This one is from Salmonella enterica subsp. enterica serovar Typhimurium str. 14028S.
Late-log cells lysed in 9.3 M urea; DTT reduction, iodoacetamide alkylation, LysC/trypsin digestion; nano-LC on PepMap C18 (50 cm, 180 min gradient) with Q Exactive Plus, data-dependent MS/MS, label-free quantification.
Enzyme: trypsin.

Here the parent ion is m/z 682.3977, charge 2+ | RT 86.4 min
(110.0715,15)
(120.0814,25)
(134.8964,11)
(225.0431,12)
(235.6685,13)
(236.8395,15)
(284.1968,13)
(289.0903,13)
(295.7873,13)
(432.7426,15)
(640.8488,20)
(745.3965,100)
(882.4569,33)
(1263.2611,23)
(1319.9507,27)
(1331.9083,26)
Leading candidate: GLIVVHPMTALGR 0.90
Monoisotopic mass: 1362.7806 Da
Intensity explained: 43%
Peak identities:
m/z 110.0715: imm. H
m/z 284.1968: b3
m/z 745.3965: y7
m/z 882.4569: y8